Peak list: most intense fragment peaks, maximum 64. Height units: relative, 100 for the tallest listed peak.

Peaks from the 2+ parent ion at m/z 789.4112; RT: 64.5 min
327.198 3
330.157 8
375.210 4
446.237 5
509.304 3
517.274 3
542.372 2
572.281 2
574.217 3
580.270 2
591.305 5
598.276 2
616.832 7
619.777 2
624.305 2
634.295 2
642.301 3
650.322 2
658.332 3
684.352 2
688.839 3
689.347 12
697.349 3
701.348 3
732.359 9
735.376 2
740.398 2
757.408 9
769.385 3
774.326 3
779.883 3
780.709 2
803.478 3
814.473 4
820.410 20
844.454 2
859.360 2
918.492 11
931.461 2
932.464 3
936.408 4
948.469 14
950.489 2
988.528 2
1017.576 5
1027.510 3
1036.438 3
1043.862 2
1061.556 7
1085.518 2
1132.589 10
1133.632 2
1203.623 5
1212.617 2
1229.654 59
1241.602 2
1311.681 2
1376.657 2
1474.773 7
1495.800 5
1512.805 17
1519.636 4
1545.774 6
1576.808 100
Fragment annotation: y6 = 591.305, y8 = 820.410, y9 = 948.469, y10 = 1061.556, y11 = 1132.589, y12 = 1203.623, y13(2+) = 697.349, b4 = 446.237, b5 = 517.274, y7-H2O = 701.348, y13-NH3(2+) = 688.839, b7-H2O = 740.398
First choice: AIW(kyn)AALQTQTSNAAK
Probability correct: 90%
Monoisotopic mass: 1576.8209 Da
Precursor mass error: -8.3 ppm
Matched intensity: 19%
Species: Homo sapiens
Order taken from the database: A1-I2, T8-Q9, T10-K15

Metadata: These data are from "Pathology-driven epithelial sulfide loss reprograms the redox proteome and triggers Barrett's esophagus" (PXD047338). The sample derives from Homo sapiens. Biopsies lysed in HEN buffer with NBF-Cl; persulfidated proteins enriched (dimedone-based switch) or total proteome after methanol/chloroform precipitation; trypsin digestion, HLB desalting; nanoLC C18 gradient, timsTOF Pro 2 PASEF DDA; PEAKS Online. Sample details: material: esophageal biopsy. Digestion protease: trypsin. Spectra were acquired on timsTOF Pro 2.